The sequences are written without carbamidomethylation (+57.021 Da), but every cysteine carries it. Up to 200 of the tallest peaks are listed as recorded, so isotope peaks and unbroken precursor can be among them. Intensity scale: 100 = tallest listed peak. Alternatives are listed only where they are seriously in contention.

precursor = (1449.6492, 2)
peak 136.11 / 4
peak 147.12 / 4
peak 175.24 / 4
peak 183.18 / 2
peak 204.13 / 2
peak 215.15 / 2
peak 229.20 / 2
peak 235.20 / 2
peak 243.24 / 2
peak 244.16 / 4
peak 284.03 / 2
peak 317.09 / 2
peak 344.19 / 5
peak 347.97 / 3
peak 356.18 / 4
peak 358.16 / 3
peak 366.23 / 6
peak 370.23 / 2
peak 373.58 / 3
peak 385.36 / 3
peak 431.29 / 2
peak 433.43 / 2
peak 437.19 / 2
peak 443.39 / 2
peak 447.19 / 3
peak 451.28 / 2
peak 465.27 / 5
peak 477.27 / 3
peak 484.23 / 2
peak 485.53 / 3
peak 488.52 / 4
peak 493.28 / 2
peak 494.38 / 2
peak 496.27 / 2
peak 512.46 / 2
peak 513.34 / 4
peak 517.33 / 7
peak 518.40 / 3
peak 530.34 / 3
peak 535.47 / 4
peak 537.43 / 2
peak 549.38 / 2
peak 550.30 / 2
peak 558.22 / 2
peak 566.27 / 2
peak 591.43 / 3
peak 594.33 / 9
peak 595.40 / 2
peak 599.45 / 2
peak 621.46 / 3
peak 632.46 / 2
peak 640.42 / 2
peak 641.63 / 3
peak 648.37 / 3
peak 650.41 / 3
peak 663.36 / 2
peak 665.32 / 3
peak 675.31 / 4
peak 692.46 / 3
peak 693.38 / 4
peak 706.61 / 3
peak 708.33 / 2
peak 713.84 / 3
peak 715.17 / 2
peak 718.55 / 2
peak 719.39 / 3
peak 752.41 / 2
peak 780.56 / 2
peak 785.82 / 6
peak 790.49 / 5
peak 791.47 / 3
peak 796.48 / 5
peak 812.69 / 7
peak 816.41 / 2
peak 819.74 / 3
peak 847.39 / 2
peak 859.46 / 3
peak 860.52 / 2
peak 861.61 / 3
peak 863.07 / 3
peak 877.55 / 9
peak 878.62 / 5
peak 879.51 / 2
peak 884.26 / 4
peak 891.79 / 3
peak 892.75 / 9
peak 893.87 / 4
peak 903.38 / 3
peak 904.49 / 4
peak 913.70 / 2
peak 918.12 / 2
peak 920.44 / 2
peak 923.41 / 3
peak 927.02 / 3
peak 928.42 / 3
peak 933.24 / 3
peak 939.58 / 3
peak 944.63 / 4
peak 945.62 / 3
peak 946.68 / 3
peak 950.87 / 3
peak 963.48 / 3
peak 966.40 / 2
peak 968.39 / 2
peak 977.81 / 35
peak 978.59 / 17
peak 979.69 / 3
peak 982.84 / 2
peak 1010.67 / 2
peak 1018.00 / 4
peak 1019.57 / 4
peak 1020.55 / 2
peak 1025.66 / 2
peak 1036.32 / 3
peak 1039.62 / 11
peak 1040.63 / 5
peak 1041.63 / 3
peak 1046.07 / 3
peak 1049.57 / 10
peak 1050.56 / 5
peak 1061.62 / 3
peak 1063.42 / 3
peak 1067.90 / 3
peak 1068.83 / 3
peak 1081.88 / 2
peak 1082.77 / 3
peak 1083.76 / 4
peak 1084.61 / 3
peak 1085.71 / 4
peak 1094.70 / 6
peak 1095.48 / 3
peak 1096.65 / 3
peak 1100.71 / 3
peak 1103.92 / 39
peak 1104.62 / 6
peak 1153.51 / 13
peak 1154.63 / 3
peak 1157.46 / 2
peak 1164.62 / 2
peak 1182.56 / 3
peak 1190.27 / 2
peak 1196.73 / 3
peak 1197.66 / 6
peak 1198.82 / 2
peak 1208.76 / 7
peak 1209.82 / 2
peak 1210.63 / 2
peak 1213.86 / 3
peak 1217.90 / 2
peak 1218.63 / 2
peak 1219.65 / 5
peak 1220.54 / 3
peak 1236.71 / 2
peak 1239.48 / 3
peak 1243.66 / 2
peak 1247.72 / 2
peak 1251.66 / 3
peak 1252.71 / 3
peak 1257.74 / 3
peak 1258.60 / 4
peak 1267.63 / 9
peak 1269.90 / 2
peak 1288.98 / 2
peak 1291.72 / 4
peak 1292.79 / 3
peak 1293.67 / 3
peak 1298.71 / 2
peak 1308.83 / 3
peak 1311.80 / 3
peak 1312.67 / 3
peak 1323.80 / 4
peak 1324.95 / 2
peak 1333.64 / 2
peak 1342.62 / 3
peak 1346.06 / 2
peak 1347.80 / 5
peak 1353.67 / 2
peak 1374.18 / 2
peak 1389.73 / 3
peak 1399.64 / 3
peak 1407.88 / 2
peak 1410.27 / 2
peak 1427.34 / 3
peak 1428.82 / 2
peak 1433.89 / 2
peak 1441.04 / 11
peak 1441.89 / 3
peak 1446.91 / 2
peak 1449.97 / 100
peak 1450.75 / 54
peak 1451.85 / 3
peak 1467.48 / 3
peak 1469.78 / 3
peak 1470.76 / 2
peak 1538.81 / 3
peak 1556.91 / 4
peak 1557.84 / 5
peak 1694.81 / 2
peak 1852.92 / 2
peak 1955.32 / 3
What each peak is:
175.24  y(1)
385.36  y(3)
632.46  y(5)
877.55  y(8)
1049.57  y(10)
1164.62  y(11)
1251.66  y(12)
1469.78  y(14)
1103.92  y(22)²⁺
1153.51  y(23)²⁺
366.23  b(3)
465.27  b(4)
594.33  b(5)
693.38  b(6)
861.61  b(8)
1342.62  b(13)
1083.76  b(22)²⁺
859.46  y(8)-H2O
1538.81  y(15)-H2O
1094.70  y(22)-H2O²⁺
1208.76  y(24)-H2O²⁺
447.19  b(4)-H2O
675.31  b(6)-H2O
437.19  a(4)
566.27  a(5)
665.32  a(6)
920.44  a(9)
1441.04  p-H2O²⁺
595.40  b(5) 13C
878.62  y(8) 13C
1050.56  y(10) 13C
1252.71  y(12) 13C
1470.76  y(14) 13C
Top hit: YSDVEVPASVTGHSFASDGDSGTCSPLR
Reliability: near certain, 99%
Intensity explained: 21% | Bonds covered: 15 of 27 | Species: Mus musculus | Stretches of unproven order: Y1-D3, P7-A8, S9-H13, F15-A16, G19-D20, S21-G22, C24-S25, P26-L27

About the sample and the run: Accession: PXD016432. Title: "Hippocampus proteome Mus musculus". The specimen is from Mus musculus. Proteins were subjected to digestion with trypsin. Peptides were fragmented with HCD and the spectra were recorded on Orbitrap Fusion ETD. MS2 resolution: low (0.5 m/z tolerance).